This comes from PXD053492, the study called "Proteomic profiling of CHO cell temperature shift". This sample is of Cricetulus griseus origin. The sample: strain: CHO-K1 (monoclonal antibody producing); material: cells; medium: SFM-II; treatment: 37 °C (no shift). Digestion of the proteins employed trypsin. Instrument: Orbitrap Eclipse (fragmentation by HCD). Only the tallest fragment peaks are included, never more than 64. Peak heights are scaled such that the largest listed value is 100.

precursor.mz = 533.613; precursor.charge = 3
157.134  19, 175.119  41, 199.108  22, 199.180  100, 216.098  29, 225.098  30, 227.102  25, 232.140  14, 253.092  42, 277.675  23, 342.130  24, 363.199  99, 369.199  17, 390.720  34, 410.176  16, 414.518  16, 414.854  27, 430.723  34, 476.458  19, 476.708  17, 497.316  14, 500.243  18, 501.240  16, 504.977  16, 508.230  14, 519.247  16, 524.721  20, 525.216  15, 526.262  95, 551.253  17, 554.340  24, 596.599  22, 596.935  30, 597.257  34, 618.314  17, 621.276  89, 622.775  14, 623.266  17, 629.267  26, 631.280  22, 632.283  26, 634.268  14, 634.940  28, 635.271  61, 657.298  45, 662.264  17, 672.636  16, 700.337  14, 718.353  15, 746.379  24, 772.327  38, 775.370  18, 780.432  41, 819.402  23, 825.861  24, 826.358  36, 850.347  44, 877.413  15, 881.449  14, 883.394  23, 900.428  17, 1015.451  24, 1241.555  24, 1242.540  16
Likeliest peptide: RPESFTTPEGPKPR
ID confidence: 0.90
Formula: C70H111N21O22 | Calculated mass: 1597.8213 Da | Share of listed intensity explained: 13% | Measured neutral mass: 1597.817 Da
Marked peaks: 175.119 y(1) | 277.675 y(5)²⁺ | 390.720 y(7)²⁺ | 497.316 y(4) | 554.340 y(5) | 700.337 b(6)-H2O | 718.353 b(6) | 780.432 y(7) | 819.402 b(7)
Likely interfering peptide: LLDHGQSHPEDKDMYSTR (4+), giving 363.199 y(3) | 526.262 y(4) | 657.298 y(5) | 772.327 y(6) | 900.428 y(7) | 1015.451 y(8)